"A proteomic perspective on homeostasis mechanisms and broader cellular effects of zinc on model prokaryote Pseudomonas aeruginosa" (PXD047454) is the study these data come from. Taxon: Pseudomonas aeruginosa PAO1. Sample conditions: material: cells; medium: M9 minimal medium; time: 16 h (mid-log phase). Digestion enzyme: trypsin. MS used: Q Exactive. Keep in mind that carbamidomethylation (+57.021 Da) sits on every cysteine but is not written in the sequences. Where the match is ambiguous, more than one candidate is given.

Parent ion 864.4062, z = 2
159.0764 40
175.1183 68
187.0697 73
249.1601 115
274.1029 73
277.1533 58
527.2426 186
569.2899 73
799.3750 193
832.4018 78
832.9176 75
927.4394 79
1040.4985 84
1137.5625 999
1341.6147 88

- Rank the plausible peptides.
  * GESLGM[Oxidation]PLQFTNFRD 0.99

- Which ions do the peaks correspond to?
  1137.5625	y9+
799.3750	y6+
527.2426	b6-CH4SO+
1341.6147	y11+
1040.4985	y8+
927.4394	y7+
832.4018	parent-CH4SO++
569.2899	y9++
274.1029	b3+
187.0697	b2+
159.0764	a2+

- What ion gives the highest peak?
  Ion: y9+. m/z: 1137.5625. Corresponds to the last 9 residues (PLQFTNFRD), charge 1+.

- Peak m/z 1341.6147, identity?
  Ion y11+ is the peak at m/z 1341.6147: the last 11 residues (GMPLQFTNFRD), charge 1+.

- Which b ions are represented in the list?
  b2 and b3.